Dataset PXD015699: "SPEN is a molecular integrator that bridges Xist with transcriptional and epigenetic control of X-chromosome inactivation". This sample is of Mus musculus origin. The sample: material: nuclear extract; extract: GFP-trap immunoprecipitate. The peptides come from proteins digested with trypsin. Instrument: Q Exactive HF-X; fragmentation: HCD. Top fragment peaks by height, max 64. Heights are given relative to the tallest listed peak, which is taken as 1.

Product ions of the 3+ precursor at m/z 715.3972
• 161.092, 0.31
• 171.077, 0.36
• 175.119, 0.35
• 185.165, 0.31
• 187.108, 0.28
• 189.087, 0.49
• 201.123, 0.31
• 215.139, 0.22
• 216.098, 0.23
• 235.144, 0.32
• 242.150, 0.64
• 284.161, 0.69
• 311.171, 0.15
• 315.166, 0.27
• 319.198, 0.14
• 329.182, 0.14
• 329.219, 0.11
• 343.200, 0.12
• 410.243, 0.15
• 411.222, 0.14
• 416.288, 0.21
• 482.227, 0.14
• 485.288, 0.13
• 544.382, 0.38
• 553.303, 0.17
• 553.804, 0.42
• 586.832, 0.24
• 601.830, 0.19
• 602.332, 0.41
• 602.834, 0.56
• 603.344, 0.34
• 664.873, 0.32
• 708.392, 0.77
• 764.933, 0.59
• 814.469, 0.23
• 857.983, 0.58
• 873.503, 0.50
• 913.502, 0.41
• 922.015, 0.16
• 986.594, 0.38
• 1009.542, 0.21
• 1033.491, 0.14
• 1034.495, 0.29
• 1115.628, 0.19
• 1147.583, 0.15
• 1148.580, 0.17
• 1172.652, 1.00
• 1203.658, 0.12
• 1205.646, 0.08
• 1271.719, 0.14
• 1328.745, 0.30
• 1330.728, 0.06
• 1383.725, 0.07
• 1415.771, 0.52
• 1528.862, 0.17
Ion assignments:
416.288 y4
544.382 y5 +K
873.503 y8 +DVD
986.594 y9 +L
1115.628 y10 +E
1172.652 y11 +G
586.832 y11²⁺
1271.719 y12 +V
1328.745 y13 +G
664.873 y13²⁺
1415.771 y14 +S
708.392 y14²⁺
1528.862 y15 +I
764.933 y15²⁺
814.469 y16²⁺ +V
857.983 y17²⁺ +S
922.015 y18²⁺ +Q
189.087 b2 +ST
485.288 y9-NH3²⁺
913.502 y18-NH3²⁺
171.077 b2-H2O
284.161 b3-H2O
161.092 a2
187.108 int SV
201.123 int IS
215.139 int TL
216.098 int QS
242.150 int LQ
311.171 int LQS-H2O
315.166 int QSV
329.182 int LQS
343.200 int TLQ
Suggested sequence: STLQSVISGVGELDVDKGLVK
ID confidence: 99%
Also possible: none found
Chemical formula: C93H162N24O33
Calculated monoisotopic mass: 2143.1736 Da
Error: -1.8 ppm
Share of listed intensity explained: 69%
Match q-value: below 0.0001
Precursor neutral mass: 2143.170 Da
Order not shown by the fragments: S1-T2, D14-D16, G18-K21